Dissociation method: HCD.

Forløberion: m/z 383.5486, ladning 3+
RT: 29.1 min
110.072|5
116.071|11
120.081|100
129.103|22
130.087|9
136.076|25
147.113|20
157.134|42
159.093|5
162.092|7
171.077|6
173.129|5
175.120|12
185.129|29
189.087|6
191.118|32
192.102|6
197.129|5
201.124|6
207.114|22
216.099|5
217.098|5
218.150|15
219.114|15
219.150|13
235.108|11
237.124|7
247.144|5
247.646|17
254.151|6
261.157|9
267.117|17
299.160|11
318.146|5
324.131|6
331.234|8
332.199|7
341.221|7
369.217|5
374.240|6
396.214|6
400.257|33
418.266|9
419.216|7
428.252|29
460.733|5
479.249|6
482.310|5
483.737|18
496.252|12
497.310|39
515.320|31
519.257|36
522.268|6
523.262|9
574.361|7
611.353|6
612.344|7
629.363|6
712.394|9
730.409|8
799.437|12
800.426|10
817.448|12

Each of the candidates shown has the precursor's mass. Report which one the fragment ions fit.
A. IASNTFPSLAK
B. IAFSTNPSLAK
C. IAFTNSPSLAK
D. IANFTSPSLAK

B. Ion matches (b and y): 6 for A, 10 for B, 8 for C and 6 for D.

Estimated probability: 99%
Peak labels:
120.081  immonium F
129.103  y1-18
130.087  y1-17
147.113  y1
157.134  a2
171.077  internal ST-18
185.129  b2
189.087  internal ST
191.118  internal AF-28
201.124  y2-17
207.114  internal FS-28
216.099  internal TN
217.098  internal FS-18
218.150  y2
219.114  internal AF
235.108  internal FS
331.234  y3
332.199  b3
369.217  internal PSLA
400.257  y4-18
418.266  y4
497.310  y5-18
515.320  y5
611.353  y6-18
629.363  y6
712.394  y7-18
730.409  y7
799.437  y8-18
817.448  y8